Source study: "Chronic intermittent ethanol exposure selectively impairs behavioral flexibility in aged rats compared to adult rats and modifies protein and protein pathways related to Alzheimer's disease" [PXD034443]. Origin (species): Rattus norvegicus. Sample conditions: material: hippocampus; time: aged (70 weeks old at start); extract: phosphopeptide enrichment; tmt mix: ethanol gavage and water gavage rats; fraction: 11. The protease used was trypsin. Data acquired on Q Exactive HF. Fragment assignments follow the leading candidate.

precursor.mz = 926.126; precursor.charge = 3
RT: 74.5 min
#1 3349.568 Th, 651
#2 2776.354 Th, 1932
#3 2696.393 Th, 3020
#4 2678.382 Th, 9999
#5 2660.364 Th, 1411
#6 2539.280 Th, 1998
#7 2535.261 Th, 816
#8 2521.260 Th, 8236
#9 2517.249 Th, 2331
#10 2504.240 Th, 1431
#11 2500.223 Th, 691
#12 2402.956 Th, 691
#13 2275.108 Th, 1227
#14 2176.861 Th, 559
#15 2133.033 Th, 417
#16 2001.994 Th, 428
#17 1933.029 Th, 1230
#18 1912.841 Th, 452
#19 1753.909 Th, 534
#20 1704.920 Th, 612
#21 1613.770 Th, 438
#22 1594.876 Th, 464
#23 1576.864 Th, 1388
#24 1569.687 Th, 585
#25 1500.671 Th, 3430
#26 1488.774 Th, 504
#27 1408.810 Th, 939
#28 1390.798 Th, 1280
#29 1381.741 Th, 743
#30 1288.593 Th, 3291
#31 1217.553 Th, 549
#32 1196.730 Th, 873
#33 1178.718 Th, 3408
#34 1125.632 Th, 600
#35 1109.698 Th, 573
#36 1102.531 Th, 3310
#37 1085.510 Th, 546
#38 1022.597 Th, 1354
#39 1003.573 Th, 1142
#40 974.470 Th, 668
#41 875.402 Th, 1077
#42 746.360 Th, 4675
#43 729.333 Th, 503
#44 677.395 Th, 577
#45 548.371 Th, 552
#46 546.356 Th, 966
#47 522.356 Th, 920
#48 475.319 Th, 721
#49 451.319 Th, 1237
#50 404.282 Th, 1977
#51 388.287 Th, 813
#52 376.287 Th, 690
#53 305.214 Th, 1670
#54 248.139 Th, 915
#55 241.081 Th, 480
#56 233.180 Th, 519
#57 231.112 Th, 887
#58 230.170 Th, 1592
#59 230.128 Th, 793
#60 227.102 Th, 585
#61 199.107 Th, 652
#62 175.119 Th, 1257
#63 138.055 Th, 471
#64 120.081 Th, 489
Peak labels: 175.119 -> y1 +R | 746.360 -> y7 | 875.402 -> y8 +E | 974.470 -> y9 +V | 1102.531 -> y10 +Q | 1217.553 -> y11 +D | 1288.593 -> y12 +A | 1500.671 -> y14 +PD | 404.282 -> b1 +(tmtpro)-V | 475.319 -> b2 +A | 546.356 -> b3 +A | 677.395 -> b4 +M | 1109.698 -> b5 +K(tmtpro) | 1488.774 -> b8 +S(ph)PD | 729.333 -> y7-NH3 | 1085.510 -> y10-NH3 | 1569.687 -> y15-H3PO4 | 2001.994 -> y16-H3PO4 | 2133.033 -> y17-H3PO4 | 2275.108 -> y19-H3PO4 | 1178.718 -> b6-H3PO4 | 1390.798 -> b8-H3PO4 | 1576.864 -> b10-H3PO4 | 1704.920 -> b11-H3PO4 | 1933.029 -> b13-H3PO4 | 376.287 -> a1 | 2776.354 -> precursor | 199.107 -> EP-CO internal | 227.102 -> EP internal | 305.214 -> cleaved tag
ID: (tmtpro)-VAAMK(tmtpro)S(ph)PDADQVEPAC(cam)GVSR
Match confidence: 99%
Other possibilities: nothing close
Elemental formula: C101[13C]14H193N28[15N]4O40PS2
Calculated monoisotopic mass: 2775.3582 Da
Backbone bonds with an ion: 13 of 19
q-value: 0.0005
Protein's organism: Rattus norvegicus
Order not fixed by the main ion series: P7-D8, P14-S19